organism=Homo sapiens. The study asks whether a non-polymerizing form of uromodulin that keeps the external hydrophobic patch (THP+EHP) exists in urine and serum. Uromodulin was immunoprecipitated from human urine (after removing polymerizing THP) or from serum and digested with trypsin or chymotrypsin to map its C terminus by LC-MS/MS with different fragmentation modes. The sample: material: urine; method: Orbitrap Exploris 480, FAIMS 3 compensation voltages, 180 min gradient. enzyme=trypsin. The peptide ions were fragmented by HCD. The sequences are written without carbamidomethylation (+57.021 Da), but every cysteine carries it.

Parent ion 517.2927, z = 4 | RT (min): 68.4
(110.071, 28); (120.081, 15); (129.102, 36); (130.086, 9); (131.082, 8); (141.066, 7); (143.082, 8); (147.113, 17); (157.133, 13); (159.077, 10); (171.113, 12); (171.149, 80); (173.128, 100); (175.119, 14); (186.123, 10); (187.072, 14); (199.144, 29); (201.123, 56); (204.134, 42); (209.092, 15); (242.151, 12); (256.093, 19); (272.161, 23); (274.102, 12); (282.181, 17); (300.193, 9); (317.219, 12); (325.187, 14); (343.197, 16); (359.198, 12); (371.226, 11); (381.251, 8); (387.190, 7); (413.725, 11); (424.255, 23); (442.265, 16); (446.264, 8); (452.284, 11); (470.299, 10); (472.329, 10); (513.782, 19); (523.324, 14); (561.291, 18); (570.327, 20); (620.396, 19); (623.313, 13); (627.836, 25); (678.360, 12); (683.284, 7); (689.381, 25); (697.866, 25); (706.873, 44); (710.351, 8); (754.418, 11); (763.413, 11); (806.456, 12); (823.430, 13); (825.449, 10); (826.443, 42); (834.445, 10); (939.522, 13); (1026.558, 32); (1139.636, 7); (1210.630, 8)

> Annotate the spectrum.
y1 = 147.11 | y2 = 204.13 | y3 = 317.22 | y4 = 446.26 | y5 = 561.29 | y6 = 689.38 | y7 = 826.44 | y7++ = 413.73 | y8 = 939.52 | y9 = 1026.56 | y9++ = 513.78 | y10 = 1139.64 | y10++ = 570.33 | y11++ = 627.84 | y12++ = 678.36 | y13++ = 706.87 | y14++ = 763.41 | y16++ = 834.45 | b2 = 199.14 | b3 = 300.19 | b5 = 470.30 | y1-H2O = 129.10 | y1-NH3 = 130.09 | y2-H2O = 186.12 | y13-H2O++ = 697.87 | y14-H2O++ = 754.42 | y16-H2O++ = 825.45 | b3-H2O = 282.18 | b4-H2O = 381.25 | b5-H2O = 452.28 | b6-H2O = 523.32 | a2 = 171.15 | internal GT-CO = 131.08 | internal GT-H2O = 141.07 | internal AA = 143.08 | internal GT = 159.08 | internal VA = 171.11 | internal VT-CO = 173.13 | internal VT = 201.12 | internal VAA = 242.15 | internal GTN[+0.9840]-H2O = 256.09 | internal TVA = 272.16 | internal GTN[+0.9840] = 274.10 | internal TVAA = 343.20 | internal VTVA = 371.23 | internal LGTN[+0.9840] = 387.19 | imm(H) = 110.07

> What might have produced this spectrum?
1. VVTVAALGTN[+0.9840]ISIHKDEIGK: 99%